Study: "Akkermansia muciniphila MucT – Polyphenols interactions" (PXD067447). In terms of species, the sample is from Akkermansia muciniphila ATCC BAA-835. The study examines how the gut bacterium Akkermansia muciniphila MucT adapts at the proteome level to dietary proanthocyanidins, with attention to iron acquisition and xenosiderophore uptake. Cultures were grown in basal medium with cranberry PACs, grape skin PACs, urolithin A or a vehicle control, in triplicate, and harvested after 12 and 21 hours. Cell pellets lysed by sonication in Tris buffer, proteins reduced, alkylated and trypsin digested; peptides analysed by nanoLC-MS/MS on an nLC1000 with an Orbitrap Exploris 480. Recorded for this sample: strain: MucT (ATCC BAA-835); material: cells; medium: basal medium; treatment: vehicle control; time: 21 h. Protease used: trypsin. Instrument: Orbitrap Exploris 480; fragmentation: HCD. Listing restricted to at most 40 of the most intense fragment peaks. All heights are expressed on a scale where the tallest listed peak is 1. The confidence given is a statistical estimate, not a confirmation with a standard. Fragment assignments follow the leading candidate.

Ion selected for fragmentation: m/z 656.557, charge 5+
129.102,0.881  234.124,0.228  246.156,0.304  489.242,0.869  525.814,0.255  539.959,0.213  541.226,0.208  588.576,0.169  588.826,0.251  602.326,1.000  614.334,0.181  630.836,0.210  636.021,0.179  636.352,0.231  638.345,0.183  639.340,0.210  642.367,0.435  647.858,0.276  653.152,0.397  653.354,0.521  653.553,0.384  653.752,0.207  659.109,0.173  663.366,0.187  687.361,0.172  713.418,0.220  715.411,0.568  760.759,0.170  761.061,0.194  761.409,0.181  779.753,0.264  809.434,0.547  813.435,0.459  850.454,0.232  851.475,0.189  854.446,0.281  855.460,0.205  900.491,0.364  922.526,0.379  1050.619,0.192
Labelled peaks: 246.156: y(2) +AR, 489.242: y(4) +NE, 602.326: y(5) +L, 715.411: y(6) +L, 900.491: y(8) +GQ, 855.460: y(15)++, 636.021: y(17)+++ +VP, 779.753: y(21)+++, 813.435: y(22)+++ +T, 713.418: b(7), 687.361: b(13)++, 653.152: prec-NH3^5, 636.352: y(17)+++ iso1, 653.354: prec-NH3^5 iso1, 653.553: prec-NH3^5 iso2, 653.752: prec-NH3^5 iso3
Ranked matches:
1. KGELTLAQTGMKDVPREEKPAVGQLLNEAR 0.90
Calculated mass: 3277.7453 Da | Explained intensity: 50% | Cleavages seen: 10 of 29 | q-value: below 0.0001 | Source protein: Phenylalanine--tRNA ligase alpha subunit (pheS, B2UP39) | Position in protein: 36-65 | Protein's organism: Akkermansia muciniphila | Observed mass: 3277.749 Da | Order not fixed by the main ion series: K1-A7, G10-D13, V14-P15, R16-V22, G23-Q24, N27-E28, A29-R30